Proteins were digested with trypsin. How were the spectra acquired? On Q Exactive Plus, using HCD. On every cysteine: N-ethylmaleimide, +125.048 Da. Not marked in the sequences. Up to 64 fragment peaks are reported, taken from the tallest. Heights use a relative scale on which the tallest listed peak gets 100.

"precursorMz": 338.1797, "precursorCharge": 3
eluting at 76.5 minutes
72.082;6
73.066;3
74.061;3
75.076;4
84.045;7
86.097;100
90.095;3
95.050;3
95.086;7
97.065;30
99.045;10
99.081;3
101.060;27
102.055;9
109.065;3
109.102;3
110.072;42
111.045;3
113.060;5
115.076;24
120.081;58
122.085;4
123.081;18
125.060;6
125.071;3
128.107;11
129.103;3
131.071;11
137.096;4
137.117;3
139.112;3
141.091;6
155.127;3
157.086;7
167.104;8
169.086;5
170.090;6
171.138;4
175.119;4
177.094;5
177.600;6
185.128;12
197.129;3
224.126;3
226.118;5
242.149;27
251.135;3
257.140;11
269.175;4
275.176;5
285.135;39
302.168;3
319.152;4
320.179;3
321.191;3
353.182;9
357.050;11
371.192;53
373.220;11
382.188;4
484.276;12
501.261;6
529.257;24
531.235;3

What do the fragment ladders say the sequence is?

The precursor is at m/z 338.1797, its charge is 3+, and its neutral mass is 1011.517 Da.

y series, read from the C-terminus, starting from water plus a proton (19.018):
y1 185.128: +166.110 = R(+10.01)
y2 242.149: +57.021 = G
y3 371.192: +129.043 = E
y4 484.276: +113.084 = L/I
From the last y ion up to MH+: 528.25 = an unassigned stretch

b fragments, read from the N-terminus, starting with one proton (1.007):
b2 285.135: +284.128 = a mass that would fit F + H
b3 382.188: +97.053 = P
b4 529.257: +147.069 = F

These steps get as far as [gap 284.128]PFLEGR(+10.01), leaving the gaps open. Read L as L or I.

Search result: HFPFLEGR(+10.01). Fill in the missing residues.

HF weighs 284.127, for the gap of 284.128.
Total: 1011.517 Da calculated, 1011.517 Da from the precursor.

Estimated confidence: 0.99
Matched peaks: 86.097 = immonium L/I | 120.081 = immonium F | 371.192 = y_3 | 110.072 = immonium H | 285.135 = b_2 | 242.149 = y_2 | 529.257 = b_4 | 185.128 = y_1 | 484.276 = y_4 | 257.140 = a_2 | 102.055 = immonium E | 353.182 = y_3-H2O | 84.045 = immonium E-H2O | 501.261 = a_4 | 177.094 = y_3-H2O²⁺ | 382.188 = b_3